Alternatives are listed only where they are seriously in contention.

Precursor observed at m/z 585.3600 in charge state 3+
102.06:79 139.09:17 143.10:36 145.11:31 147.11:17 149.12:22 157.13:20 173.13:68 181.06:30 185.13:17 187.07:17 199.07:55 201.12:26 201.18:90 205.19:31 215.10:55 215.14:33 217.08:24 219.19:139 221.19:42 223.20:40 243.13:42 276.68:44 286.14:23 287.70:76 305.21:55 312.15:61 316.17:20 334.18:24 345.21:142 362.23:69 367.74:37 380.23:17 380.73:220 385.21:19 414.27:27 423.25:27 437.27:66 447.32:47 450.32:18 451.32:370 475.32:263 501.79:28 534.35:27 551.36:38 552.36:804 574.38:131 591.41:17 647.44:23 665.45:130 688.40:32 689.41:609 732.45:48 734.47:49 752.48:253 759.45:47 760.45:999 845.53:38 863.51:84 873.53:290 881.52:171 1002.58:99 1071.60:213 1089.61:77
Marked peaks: y1 +K[+304.2054] at 451.32; y2 +T at 552.36; y2^2 at 276.68; y3 +L at 665.45; y4 +S at 752.48; y5 +E at 881.52; b1 +[+304.2054]-G at 362.23; b2 +L at 475.32; b3 +V at 574.38; b4 +D at 689.41; b5 +A at 760.45; b6 +I at 873.53; b7 +E at 1002.58; b8 +S at 1089.61; y2-H2O at 534.35; y3-H2O at 647.44; y4-H2O at 734.47; y4-H2O^2 at 367.74; y5-H2O at 863.51; y10-NH3^2 at 688.40; b8-H2O at 1071.60; a2 at 447.32; a5 at 732.45; int AI-CO at 157.13; int SL-CO at 173.13; int AI at 185.13; int DA at 187.07; int ES-H2O at 199.07; int SL at 201.12; int VD at 215.10; int LT at 215.14; int ES at 217.08; int IE at 243.13; int VDA at 286.14; immonium E at 102.06; cleaved tag at 305.21
Suggested sequence: [+304.2054]-GLVDAIESLTK[+304.2054]
Confidence: 0.90
Chemical formula: C64[13C]14H136N18[15N]2O24 | Monoisotopic mass: 1753.0447 Da | Precursor mass error: +7.7 ppm | Explained intensity: 80% | Backbone bonds with an ion: 10 of 10 | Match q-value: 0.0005 | Residues whose order the peaks leave open: none

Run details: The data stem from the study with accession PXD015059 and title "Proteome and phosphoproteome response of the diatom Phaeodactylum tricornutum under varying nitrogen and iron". Organism of origin: Phaeodactylum tricornutum. Protease used: trypsin. Source instrument: LTQ Orbitrap Velos.